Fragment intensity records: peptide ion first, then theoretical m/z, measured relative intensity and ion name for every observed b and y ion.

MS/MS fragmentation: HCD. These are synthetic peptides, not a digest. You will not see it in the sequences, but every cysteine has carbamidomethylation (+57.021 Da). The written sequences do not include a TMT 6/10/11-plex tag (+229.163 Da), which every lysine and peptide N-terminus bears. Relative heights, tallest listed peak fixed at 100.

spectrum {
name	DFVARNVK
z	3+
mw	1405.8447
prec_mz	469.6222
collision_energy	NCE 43
#m/z|intensidade|atribuição
345.197|52|b1
376.276|100|y1
408.766|5|y5++
409.740|13|b5++
458.301|3|y6++
466.761|10|b6++
475.344|25|y2
492.266|66|b2
516.295|3|b7++
531.835|40|y7++
589.387|26|y3
591.334|46|b3
662.371|18|b4
}

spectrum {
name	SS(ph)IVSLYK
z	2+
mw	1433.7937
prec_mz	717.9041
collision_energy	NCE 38
#m/z|intensidade|atribuição
317.202|53|b1
376.276|100|y1
484.201|11|b2
539.339|73|y2
652.423|35|y3
696.353|10|b4
739.455|69|y4
838.524|37|y5
951.608|19|y6
}

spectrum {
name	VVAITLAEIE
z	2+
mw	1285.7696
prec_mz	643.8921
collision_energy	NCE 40
#m/z|intensidade|atribuição
148.060|23|y1
261.145|22|y2
329.239|24|b1
428.307|30|b2
499.344|69|b3
612.428|61|b4
713.476|100|b5
826.560|23|b6
897.597|24|b7
1026.640|10|b8
}

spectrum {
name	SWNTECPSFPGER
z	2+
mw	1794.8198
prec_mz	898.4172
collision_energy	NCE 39
#m/z|intensidade|atribuição
175.119|98|y1
304.162|10|y2
317.202|100|b1
361.183|5|y3
458.236|76|y4
503.282|28|b2
605.304|14|y5
617.324|37|b3
692.336|5|y6
718.372|22|b4
789.389|31|y7
847.415|36|b5
949.420|18|y8
1007.445|17|b6
1078.462|4|y9
1179.510|4|y10
1191.530|4|b8
1293.553|4|y11
1621.715|3|b12
}

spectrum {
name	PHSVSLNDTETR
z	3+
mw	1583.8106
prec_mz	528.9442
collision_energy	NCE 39
#m/z|intensidade|atribuição
175.119|27|y1
232.645|64|b2++
276.167|100|y2
325.695|10|b4++
327.223|2|b1
369.211|29|b5++
405.209|7|y3
425.753|2|b6++
464.282|40|b2
506.257|47|y4
540.288|2|b8++
551.314|37|b3
621.284|24|y5
650.382|11|b4
735.327|45|y6
737.414|14|b5
848.411|14|y7
850.498|2|b6
935.443|33|y8
1034.511|3|y9
}

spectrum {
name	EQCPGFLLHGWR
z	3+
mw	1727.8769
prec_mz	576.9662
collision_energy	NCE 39
#m/z|intensidade|atribuição
175.119|45|y1
278.143|63|y4++
334.685|7|y5++
359.213|25|b1
391.227|7|y6++
418.220|61|y3
487.271|65|b2
555.279|100|y4
647.302|98|b3
668.363|81|y5
781.447|48|y6
801.376|96|b5
928.515|21|y7
948.445|51|b6
985.537|21|y8
1061.529|18|b7
1082.589|18|y9
}

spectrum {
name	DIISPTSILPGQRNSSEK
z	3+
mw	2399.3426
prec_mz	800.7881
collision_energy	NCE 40
#m/z|intensidade|atribuição
345.197|100|b1
376.276|20|y1
397.216|3|y5++
458.281|63|b2
475.267|1|y6++
505.318|5|y2
571.365|43|b3
592.350|7|y3
616.333|13|y9++
658.397|45|b4
672.875|5|y10++
679.382|9|y4
729.417|2|y11++
772.933|3|y12++
793.425|11|y5
804.470|1|b13++
823.457|2|y13++
871.984|15|y14++
915.500|17|y15++
943.530|18|b7
949.526|2|y6
972.042|6|y16++
1013.044|2|b17++
1028.584|7|y17++
1056.614|7|b8
1134.606|2|y8
1169.698|6|b9
1231.659|20|y9
1344.743|5|y10
1457.827|1|y11
1544.859|2|y12
1645.907|1|y13
1742.960|4|y14
1829.992|2|y15
}

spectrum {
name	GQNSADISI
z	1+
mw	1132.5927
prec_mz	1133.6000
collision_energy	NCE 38
#m/z|intensidade|atribuição
287.192|17|b1
415.250|21|b2
529.293|23|b3
616.325|23|b4
687.362|12|b5
802.389|100|b6
915.473|8|b7
1002.505|3|b8
}

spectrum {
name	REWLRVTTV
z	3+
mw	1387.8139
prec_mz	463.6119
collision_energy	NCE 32
#m/z|intensidade|atribuição
118.086|100|y1
193.639|51|b1++
219.134|86|y2
258.161|83|b2++
351.200|14|b3++
407.742|20|b4++
419.250|6|y4
485.793|26|b5++
575.351|20|y5
585.851|14|b7++
636.375|29|b8++
688.435|23|y6
874.515|40|y7
1003.557|14|y8
}

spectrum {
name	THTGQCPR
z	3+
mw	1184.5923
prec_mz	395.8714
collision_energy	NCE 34
#m/z|intensidade|atribuição
175.119|22|y1
234.642|35|b2++
272.172|32|y2
285.166|34|b3++
313.677|16|b4++
331.218|36|b1
377.706|12|b5++
432.202|31|y3
468.277|52|b2
560.261|39|y4
617.282|100|y5
626.346|15|b4
718.330|39|y6
}

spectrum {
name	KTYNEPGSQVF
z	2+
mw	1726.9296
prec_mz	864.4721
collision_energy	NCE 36
#m/z|intensidade|atribuição
166.086|13|y1
265.155|6|y2
547.816|100|b5++
587.428|28|b1
596.342|35|b6++
624.853|51|b7++
634.320|15|y6
668.369|68|b8++
688.476|12|b2
732.398|84|b9++
781.933|8|b10++
851.539|12|b3
965.582|52|b4
1094.625|81|b5
1191.677|4|b6
1248.699|10|b7
1335.731|15|b8
}

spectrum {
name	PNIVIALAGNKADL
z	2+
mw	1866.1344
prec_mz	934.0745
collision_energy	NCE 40
#m/z|intensidade|atribuição
441.266|81|b2
554.350|100|b3
653.418|80|b4
675.424|11|y4
766.502|57|b5
775.495|7|b11++
789.467|9|y5
837.540|49|b6
846.488|19|y6
868.527|17|b13++
917.525|26|y7
950.624|26|b7
1021.661|10|b8
1030.609|15|y8
1101.646|25|y9
1192.725|7|b10
1214.731|16|y10
1313.799|6|y11
}